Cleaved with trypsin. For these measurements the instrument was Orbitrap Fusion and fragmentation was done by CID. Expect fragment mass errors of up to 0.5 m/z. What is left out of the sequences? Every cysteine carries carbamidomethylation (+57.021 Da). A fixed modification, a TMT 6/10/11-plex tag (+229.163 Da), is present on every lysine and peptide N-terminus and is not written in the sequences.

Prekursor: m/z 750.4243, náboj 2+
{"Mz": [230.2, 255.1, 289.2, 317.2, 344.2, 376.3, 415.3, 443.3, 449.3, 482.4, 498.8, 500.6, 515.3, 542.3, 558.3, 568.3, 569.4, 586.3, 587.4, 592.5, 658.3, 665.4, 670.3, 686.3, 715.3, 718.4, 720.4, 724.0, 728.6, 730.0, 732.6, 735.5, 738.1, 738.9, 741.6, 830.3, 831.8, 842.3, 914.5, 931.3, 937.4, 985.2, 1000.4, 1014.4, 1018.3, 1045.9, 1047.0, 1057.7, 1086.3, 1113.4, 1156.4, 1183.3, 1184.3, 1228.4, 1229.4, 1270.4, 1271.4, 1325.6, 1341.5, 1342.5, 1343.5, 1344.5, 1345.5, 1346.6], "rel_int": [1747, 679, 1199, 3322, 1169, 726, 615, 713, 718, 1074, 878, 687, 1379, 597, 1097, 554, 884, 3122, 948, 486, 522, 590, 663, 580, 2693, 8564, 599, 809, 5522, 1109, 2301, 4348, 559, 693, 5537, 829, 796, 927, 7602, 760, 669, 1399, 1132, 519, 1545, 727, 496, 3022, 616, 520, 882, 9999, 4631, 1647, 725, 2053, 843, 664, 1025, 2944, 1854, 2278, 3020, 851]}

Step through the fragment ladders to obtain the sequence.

For the precursor at m/z 750.4243 in charge state 2+, the neutral mass is 1498.834 Da.

y series, C-terminal residue first, counted from water plus a proton (19.018):
y ion 482.4: +463.4 = a gap that this step does not resolve
y ion 569.4: +87.0 = S
y ion 670.3: +100.9 = T
y ion 914.5: +244.2 = a gap that may be D + E, or F + P, or L/I + M, or M(+15.99) + P (this step gives no order)
y ion 985.2: +70.7 = A
y ion 1086.3: +101.1 = T
y ion 1183.3: +97.0 = P
Step from the last y ion to MH+: 316.5 = S with the terminal +229.16

b series, read from the N-terminus, beginning at a proton (1.007):
b1 317.2: +316.2 = S with the terminal +229.16
b3 515.3: +198.1 = a gap that may be P + T, or V + V (this step gives no order)
b4 586.3: +71.0 = A
b6 830.3: +244.0 = a gap that may be D + E, or F + P, or L/I + M, or M(+15.99) + P (this step gives no order)
b7 931.3: +101.0 = T
b8 1018.3: +87.0 = S
b10 1228.4: +210.1 = a gap that may be L/I + P (this step gives no order)
b11 1325.6: +97.2 = P
Step from the last b ion to MH+ less water: 156.2 = R

Putting the steps together: SPTA[244.0]TS[210.1]PR. This is not a full sequence.

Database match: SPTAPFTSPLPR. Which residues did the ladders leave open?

- PF: calculated 244.121, observed 244.0
- PL: calculated 210.137, observed 210.1
Whole peptide: calculated 1498.835 Da, measured 1498.834.

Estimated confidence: 99%
Fragment assignments: {"y11": 1183.3, "y8": 914.5, "precursor-H2O^2+": 741.6, "y11 M+1": 1184.3, "b1": 317.2, "b4": 586.3, "b10": 1228.4, "b8": 1018.3, "y9": 985.2, "b3": 515.3, "a1": 289.2, "b8-H2O": 1000.4, "a4": 558.3, "y4": 482.4, "b4 M+1": 587.4, "y5": 569.4, "b6": 830.3, "b7": 931.3, "b10 M+1": 1229.4, "y2-NH3": 255.1, "b11": 1325.6, "y6": 670.3, "y10": 1086.3, "b5-H2O": 665.4, "b4-H2O": 568.3}